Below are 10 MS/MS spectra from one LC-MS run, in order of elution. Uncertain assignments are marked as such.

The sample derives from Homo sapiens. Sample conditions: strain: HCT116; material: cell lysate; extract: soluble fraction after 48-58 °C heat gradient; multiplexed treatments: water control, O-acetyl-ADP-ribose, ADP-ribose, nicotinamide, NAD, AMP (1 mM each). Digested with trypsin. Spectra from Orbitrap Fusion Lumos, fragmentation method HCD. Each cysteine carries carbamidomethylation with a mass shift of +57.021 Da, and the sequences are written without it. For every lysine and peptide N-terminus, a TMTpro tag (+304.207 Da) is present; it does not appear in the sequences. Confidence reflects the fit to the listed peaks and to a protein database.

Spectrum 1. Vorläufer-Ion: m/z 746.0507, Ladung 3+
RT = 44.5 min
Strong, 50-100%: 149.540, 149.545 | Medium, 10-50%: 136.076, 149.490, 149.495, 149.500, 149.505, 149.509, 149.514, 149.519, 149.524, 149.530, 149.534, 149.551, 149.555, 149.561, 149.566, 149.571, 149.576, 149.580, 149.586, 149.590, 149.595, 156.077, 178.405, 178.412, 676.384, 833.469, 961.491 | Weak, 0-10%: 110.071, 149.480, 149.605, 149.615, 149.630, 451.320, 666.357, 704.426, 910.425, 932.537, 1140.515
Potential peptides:
* ELENGNLEVGVHIADVSH | 30%
* something unlisted | 70%
Fragment assignments:
156.077: y1
676.384: b3
961.491: b6
110.071: Imm-H

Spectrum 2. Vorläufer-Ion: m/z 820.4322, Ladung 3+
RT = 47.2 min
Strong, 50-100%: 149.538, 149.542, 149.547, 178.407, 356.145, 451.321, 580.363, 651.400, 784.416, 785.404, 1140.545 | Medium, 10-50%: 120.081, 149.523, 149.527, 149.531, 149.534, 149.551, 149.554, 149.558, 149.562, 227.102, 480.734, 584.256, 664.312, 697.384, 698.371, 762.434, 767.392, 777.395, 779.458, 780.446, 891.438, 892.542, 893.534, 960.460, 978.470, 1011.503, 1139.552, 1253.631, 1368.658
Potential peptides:
* Q[Deamidated]YTSPEEIDAQLQAEK | 95%
Molecular formula: C95[13C]14H173N21[15N]4O38; Precursor error: +0.9 ppm; Protein's organism: Homo sapiens
Fragment assignments:
451.321: y1
580.363: y2
651.400: y3
779.458: y4
892.542: y5
698.371: b3
785.404: b4
1011.503: b6
1140.545: b7
1253.631: b8
1368.658: b9
762.434: y4-NH3
767.392: b4-H2O
356.145: PEE internal
584.256: PEEID internal

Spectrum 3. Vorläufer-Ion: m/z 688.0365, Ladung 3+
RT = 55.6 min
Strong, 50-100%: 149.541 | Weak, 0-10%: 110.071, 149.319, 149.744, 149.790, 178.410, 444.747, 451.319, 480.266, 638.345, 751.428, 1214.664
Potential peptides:
* FADLHAYLDNM[Oxidation]K | 90%
Molecular formula: C81[13C]14H146N18[15N]4O26S; Precursor error: +1.3 ppm; Protein's organism: Homo sapiens
Fragment assignments:
451.319: y1
638.345: b3
751.428: b4
444.747: b5 2+
480.266: b6 2+
110.071: Imm-H

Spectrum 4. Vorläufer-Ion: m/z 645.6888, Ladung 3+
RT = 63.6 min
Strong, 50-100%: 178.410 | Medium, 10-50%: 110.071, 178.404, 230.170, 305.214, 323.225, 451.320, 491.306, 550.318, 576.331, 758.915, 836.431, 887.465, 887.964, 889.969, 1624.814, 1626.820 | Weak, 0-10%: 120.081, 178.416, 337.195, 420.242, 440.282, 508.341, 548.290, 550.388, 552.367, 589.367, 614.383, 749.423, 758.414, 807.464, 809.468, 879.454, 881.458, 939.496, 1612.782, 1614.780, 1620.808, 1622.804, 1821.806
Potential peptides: no peptide assigned

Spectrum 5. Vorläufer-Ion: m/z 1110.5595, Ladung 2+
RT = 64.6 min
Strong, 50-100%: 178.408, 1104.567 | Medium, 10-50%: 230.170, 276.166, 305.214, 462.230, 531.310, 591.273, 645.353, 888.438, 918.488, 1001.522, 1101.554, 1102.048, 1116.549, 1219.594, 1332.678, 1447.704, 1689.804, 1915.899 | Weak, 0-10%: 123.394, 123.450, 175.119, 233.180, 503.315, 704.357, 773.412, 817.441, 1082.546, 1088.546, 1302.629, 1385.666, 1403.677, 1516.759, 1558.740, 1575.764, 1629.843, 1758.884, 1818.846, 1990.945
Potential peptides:
* PENQDIDWTLLEGETR | 99%
Molecular formula: C90[13C]7H151N23[15N]2O34; Precursor error: +0.6 ppm; Protein's organism: Homo sapiens
Fragment assignments:
175.119: y1
276.166: y2
462.230: y4
591.273: y5
704.357: y6
817.441: y7
918.488: y8
1104.567: y9
1219.594: y10
1332.678: y11
1447.704: y12
1575.764: y13
1689.804: y14
1818.846: y15
531.310: b2
645.353: b3
773.412: b4
888.438: b5
1001.522: b6
1116.549: b7
1302.629: b8
1403.677: b9
1516.759: b10
1629.843: b11
1758.884: b12
1558.740: y13-NH3
1385.666: b9-H2O
503.315: a2
1101.554: parent-H2O 2+
1102.048: parent-NH3 2+
305.214: tag ion

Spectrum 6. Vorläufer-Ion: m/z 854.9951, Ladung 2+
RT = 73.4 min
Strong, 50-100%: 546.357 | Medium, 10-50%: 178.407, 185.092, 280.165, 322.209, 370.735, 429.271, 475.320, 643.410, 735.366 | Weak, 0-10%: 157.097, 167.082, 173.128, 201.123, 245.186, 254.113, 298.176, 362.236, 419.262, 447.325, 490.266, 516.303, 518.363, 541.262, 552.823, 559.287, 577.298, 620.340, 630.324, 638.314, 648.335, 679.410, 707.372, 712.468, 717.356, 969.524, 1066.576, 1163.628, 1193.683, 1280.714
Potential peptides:
* GLAPPPPTSASPSLL | 99%
Molecular formula: C72[13C]7H130N16[15N]2O23; Precursor error: +1.4 ppm; Protein's organism: Homo sapiens
Fragment assignments:
245.186: y2
429.271: y4
516.303: y5
969.524: y10
1066.576: y11
1163.628: y12
362.236: b1
475.320: b2
546.357: b3
643.410: b4
1193.683: b10
1280.714: b11
447.325: a2
518.363: a3
157.097: SP-CO internal
167.082: SP-H2O internal
173.128: SL-CO internal
185.092: SP internal
201.123: SL internal
280.165: PSL-H2O internal
298.176: PSL internal
490.266: PPPPT internal
541.262: PPTSAS internal
577.298: PPPPTS internal

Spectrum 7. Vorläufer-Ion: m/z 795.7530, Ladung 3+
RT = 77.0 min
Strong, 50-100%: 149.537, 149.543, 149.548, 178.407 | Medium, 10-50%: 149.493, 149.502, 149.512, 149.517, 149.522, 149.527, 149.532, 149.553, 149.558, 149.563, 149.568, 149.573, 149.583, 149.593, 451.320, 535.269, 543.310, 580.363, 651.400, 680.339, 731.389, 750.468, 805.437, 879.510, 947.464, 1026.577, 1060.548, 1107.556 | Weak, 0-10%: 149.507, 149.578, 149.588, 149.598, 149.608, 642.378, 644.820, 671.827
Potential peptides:
* DDPVTN[Deamidated]LNNAFEVAEK | 98%
Molecular formula: C92[13C]14H167N21[15N]4O36; Precursor error: +0.6 ppm; Protein's organism: Homo sapiens
Fragment assignments:
451.320: y1
580.363: y2
651.400: y3
750.468: y4
879.510: y5
1026.577: y6
535.269: b2
731.389: b4
947.464: b6
1060.548: b7

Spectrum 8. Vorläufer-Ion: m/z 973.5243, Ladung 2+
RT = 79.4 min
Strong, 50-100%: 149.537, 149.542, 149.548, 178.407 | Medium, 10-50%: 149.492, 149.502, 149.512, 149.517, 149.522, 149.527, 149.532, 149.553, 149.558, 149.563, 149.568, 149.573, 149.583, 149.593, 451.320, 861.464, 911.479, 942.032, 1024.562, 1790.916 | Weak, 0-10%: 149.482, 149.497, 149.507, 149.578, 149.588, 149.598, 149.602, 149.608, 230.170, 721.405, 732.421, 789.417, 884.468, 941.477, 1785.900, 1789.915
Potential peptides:
* SLSEYFSTFEK | 65%
* something unlisted | 35%
Fragment assignments:
451.320: y1
721.405: b4
884.468: b5

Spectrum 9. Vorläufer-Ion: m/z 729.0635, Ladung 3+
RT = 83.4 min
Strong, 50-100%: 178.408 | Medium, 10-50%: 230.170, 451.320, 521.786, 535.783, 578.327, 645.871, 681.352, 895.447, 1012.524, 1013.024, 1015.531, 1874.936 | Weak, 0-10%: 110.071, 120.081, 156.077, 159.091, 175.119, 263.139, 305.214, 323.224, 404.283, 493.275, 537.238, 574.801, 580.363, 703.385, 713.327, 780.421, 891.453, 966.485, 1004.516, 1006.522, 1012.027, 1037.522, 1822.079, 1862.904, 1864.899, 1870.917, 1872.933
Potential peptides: not identified

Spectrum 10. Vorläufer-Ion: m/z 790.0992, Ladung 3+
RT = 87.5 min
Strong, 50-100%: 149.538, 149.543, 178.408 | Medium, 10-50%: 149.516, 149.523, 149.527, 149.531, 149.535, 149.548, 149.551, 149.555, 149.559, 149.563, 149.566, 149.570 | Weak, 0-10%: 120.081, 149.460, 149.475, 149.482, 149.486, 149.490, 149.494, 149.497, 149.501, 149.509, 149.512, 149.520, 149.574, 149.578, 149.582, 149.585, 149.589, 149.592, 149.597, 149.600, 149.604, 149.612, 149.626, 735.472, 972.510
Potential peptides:
* VLAFFAASDGIVNENLVER | 60%
* something unlisted | 40%
Fragment assignments:
972.510: y8
735.472: b4
120.081: Imm-F